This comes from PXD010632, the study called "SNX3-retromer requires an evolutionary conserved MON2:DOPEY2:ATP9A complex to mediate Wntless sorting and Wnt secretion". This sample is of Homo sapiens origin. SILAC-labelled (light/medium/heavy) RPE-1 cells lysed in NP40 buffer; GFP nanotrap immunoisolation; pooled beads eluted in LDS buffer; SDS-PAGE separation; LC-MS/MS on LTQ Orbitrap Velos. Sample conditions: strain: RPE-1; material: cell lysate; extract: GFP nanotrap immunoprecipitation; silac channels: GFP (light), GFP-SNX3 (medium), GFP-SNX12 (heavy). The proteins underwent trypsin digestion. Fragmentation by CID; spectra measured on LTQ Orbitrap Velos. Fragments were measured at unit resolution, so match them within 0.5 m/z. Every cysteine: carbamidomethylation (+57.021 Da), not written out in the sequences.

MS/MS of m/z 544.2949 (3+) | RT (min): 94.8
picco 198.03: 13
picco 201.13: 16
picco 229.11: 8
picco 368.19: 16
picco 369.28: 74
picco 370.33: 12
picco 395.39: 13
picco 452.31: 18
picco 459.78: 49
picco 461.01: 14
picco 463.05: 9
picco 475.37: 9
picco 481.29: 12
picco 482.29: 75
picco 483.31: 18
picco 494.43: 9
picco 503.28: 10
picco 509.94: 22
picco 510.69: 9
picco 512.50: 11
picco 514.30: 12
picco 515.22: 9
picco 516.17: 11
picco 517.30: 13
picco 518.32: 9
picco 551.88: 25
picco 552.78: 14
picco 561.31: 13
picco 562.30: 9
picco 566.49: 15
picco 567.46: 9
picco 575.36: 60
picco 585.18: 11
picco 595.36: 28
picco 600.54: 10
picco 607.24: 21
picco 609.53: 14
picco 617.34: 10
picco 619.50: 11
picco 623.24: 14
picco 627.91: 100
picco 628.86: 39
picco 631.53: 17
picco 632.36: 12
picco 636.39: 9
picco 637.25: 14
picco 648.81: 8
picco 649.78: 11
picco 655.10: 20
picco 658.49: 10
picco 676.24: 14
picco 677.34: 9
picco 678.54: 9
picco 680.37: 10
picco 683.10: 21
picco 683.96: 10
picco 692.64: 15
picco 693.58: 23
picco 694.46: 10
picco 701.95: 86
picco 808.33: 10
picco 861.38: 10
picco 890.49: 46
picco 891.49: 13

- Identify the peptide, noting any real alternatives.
  DLEK[Label:13C(6)15N(2)]WQNNLLPSR[Label:13C(6)15N(4)] 0.99

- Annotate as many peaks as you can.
  y11++ (701.95); y4 (482.29); y3 (369.28); b9++ (575.36); y5 (595.36); y4 isotope (483.31); a2 (201.13); y3 isotope (370.33); b6 (808.33); b5 or b11++ (680.37); b2 (229.11)

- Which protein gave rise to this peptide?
  Small ribosomal subunit protein uS8 (RPS15A, P62244), residues 85 to 97.

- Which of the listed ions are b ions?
  b2, b6 and b9.